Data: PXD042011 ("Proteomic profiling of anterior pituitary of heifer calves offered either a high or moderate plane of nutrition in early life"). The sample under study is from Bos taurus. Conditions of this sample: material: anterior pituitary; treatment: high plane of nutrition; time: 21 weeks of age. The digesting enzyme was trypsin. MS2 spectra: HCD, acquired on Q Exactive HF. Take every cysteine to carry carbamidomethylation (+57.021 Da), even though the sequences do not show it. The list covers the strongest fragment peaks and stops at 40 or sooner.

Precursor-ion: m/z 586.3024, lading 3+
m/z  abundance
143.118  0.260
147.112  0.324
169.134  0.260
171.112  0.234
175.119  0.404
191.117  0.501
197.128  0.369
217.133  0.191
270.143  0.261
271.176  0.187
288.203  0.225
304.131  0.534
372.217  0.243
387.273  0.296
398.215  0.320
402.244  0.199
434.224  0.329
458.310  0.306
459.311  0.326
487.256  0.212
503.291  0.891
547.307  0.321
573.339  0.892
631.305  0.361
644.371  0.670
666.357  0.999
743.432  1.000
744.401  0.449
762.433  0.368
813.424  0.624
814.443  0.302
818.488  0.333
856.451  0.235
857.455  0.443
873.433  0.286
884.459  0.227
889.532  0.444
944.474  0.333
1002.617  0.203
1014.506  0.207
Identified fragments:
- 175.119: y1
- 288.203: y2
- 402.244: y3
- 503.291: y4
- 666.357: y5
- 813.424: y6
- 884.459: y7
- 631.305: b5
- 744.401: b6
- 873.433: b7
- 944.474: b8
- 271.176: y2-NH3
- 398.215: y6-H2O++
- 434.224: y7-NH3++
- 487.256: internal-PFEL
Peptide call: KEPFELEAFYTNLR
How sure: 0.99
Alternatives: none found
Modified residues: none
Calculated monoisotopic mass: 1755.8832 Da
Explained intensity: 39%
Bonds covered: 9 of 13
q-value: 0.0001
Protein's organism: Bos taurus
Observed mass: 1755.885 Da